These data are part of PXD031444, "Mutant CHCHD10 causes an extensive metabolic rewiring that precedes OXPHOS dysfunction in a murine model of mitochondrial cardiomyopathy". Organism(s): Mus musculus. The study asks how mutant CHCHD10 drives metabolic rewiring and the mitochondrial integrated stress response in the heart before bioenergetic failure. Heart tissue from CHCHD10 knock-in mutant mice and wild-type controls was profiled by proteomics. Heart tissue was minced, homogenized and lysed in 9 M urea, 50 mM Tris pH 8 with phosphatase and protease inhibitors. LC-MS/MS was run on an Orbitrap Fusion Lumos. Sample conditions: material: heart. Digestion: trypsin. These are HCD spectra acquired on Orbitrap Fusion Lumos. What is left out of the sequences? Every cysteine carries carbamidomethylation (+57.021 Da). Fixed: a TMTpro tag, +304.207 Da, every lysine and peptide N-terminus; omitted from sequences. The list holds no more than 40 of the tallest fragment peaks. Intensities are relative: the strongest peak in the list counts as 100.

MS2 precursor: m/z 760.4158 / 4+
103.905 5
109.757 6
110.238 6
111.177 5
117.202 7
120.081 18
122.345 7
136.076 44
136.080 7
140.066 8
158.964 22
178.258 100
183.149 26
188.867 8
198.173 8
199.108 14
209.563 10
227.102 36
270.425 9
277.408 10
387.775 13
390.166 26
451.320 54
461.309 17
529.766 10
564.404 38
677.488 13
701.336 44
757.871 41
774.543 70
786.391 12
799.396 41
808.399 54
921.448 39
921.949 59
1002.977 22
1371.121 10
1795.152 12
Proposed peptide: RFGYDDDLDLTPEYLFPLLK
Confidence in the match: 0.99
Modifications: only the fixed ones | Chemical formula: C131[13C]14H218N26[15N]4O40 | Theoretical neutral mass: 3037.6298 Da | Intensity explained: 68% | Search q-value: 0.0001 | Protein: Mitochondrial Rho GTPase 1 (Rhot1, Q8BG51) | Stretches of unproven order: R1-D6, D7-D9, P12-E13, L15-F16
Peak annotations:
mz,ion
120.081,imm(F)
136.076,imm(Y)
199.108,TP internal
227.102,PE internal
387.775,y4 2+
390.166,PEY internal
451.320,y1
529.766,b6 2+
564.404,y2
677.488,y3
701.336,b9 2+
757.871,b10 2+
774.543,y4
799.396,b11-H2O 2+
808.399,b11 2+
921.448,b13 2+
921.949,b13 2+ 13C
1002.977,b14 2+